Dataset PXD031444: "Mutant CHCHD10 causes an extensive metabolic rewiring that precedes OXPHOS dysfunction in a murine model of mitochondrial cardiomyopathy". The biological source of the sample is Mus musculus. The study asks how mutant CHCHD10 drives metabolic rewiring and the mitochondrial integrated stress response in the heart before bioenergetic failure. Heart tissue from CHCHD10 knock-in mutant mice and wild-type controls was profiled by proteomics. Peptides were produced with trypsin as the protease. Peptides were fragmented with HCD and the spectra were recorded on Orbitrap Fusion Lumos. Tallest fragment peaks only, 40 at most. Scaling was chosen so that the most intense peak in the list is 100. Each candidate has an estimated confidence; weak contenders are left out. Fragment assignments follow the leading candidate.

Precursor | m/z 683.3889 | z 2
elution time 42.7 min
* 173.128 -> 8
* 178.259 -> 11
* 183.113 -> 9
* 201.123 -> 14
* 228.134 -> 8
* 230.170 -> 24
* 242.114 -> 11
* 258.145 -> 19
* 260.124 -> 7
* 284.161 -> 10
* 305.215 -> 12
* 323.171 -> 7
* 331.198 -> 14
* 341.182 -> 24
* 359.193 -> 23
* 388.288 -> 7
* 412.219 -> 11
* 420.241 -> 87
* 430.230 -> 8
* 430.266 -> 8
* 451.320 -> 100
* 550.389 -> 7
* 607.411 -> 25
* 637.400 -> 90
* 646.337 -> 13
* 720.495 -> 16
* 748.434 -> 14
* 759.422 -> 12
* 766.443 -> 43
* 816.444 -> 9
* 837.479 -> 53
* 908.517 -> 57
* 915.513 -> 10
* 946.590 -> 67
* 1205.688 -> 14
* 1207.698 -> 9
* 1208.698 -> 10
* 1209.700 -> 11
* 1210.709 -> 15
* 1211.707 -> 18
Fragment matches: 173.128 [a_2], 183.113 [b_2-H2O], 201.123 [b_2], 228.134 [GVA internal], 242.114 [TTG-H2O internal], 258.145 [TGV internal], 260.124 [TTG internal], 284.161 [b_3-H2O], 305.215 [cleaved tag], 331.198 [a_4], 341.182 [b_4-H2O], 359.193 [b_4], 451.320 [y_1], 637.400 [y_2], 748.434 [y_3-H2O], 766.443 [y_3], 837.479 [y_4], 908.517 [y_5]
Peptide call: VTTGVAAEWK(+304.21) (very strong, 99%)
Chemical formula: C56[13C]7H101N13[15N]2O18
Monoisotopic mass: 1364.7625 Da
Explained intensity: 56%
Cleavages seen: 7 of 9
Source protein: NADH-ubiquinone oxidoreductase 75 kDa subunit, mitochondrial (Ndufs1, Q91VD9)
Position in protein: 502-511
Protein's organism: Mus musculus
Order not fixed by the main ion series: V1-T2, T3-G4